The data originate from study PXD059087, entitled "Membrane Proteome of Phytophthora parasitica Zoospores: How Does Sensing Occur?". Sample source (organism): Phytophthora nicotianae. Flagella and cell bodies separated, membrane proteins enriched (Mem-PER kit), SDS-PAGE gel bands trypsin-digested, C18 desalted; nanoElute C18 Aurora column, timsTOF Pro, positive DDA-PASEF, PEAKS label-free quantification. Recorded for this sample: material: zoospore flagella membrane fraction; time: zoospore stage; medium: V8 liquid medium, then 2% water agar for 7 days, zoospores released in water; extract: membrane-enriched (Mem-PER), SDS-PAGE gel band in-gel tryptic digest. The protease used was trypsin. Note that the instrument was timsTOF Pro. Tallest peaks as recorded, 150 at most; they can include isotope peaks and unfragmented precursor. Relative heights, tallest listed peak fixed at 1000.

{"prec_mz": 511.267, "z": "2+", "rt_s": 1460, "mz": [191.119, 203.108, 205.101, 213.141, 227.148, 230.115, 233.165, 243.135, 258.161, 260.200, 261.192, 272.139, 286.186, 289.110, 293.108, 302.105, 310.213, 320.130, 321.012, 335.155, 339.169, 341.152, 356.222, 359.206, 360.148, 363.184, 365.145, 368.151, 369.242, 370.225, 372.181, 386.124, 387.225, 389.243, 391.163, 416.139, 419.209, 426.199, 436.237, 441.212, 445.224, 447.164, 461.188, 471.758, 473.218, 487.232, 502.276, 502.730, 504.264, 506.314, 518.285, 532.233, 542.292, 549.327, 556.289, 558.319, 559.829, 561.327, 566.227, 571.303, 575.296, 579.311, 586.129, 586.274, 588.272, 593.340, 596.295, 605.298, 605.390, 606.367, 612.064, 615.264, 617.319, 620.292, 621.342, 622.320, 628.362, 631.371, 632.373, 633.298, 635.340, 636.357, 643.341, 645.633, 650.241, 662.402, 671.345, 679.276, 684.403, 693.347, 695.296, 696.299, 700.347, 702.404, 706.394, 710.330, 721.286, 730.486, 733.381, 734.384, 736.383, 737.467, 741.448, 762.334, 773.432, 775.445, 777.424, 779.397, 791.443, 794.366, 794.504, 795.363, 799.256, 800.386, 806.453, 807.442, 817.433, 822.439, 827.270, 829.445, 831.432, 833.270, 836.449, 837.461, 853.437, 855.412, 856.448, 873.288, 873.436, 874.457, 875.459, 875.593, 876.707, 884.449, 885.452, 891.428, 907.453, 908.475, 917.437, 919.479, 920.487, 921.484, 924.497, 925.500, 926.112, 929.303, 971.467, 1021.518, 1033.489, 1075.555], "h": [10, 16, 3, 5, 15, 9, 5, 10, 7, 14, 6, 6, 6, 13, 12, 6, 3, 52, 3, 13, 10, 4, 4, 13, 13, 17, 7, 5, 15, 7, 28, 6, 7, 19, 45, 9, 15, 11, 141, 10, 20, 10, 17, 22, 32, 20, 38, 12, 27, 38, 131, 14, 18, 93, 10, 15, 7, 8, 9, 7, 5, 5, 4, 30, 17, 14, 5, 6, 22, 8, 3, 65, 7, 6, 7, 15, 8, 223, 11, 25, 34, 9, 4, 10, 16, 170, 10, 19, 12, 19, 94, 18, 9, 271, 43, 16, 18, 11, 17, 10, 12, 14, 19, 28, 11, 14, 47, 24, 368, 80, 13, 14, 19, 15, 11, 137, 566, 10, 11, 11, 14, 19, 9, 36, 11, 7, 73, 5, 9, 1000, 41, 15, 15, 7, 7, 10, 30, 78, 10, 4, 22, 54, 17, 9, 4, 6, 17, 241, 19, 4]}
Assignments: 260.200 is y2 +IK | 389.243 is y3 +E | 518.285 is y4 +E | 631.371 is y5 +L | 702.404 is y6 +A | 817.433 is y7 +D | 874.457 is y8 +G | 205.101 is b2 +FG | 320.130 is b3 +D | 391.163 is b4 +A | 633.298 is b6 +LE | 762.334 is b7 +E | 684.403 is y6-H2O | 856.448 is y8-H2O | 605.298 is a6 | 243.135 is LE internal | 372.181 is LEE internal | 632.373 is y5 isotope | 875.459 is y8 isotope
Ranked matches:
1. FGDALEEIK [0.99]
Modified residues: none
Formula: C46H72N10O16
Calculated monoisotopic mass: 1020.5128 Da
Share of listed intensity explained: 45%
Backbone bonds with an ion: 7 of 8
Precursor neutral mass: 1020.519 Da
Stretches of unproven order: I8-K9